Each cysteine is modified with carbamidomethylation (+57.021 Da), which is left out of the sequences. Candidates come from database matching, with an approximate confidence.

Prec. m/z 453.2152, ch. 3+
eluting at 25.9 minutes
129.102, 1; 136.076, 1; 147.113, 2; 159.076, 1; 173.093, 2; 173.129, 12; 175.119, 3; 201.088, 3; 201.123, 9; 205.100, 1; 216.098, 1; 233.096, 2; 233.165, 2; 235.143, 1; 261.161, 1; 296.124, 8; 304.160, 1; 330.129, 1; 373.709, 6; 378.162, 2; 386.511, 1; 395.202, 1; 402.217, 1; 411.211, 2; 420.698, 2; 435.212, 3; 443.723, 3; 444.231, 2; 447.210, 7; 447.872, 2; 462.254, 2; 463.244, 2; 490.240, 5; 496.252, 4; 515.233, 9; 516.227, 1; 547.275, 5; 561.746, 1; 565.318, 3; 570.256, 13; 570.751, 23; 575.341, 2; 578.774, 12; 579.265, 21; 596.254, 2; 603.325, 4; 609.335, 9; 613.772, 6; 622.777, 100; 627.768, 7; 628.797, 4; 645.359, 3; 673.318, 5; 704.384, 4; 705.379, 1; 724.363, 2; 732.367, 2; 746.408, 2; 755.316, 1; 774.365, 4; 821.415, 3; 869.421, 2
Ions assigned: 622.777 -> y9²⁺, 570.751 -> y8-NH3²⁺, 579.265 -> y8²⁺, 570.256 -> y8-H2O²⁺, 173.129 -> a2, 515.233 -> y7²⁺, 201.123 -> b2, 447.210 -> parent-H2O³⁺, 613.772 -> y9-H2O²⁺, 490.240 -> y3, 603.325 -> y4, 435.212 -> y6²⁺, 175.119 -> y1, 732.367 -> y5, 869.421 -> y6, 378.162 -> b6²⁺, 304.160 -> y2, 386.511 -> y8³⁺, 216.098 -> int SQ, 755.316 -> b6
What it could be:
* LSQCHELWER (very high)
Modifications: only the fixed ones; Elemental formula: C58H88N18O18S; Theoretical neutral mass: 1356.6245 Da; Error: -0.5 ppm; Matched intensity: 65%; Observed mass: 1356.624 Da; Residues whose order the peaks leave open: none

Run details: Sample details: run type: standard. These are HCD spectra. Sample: chemically synthesised peptides.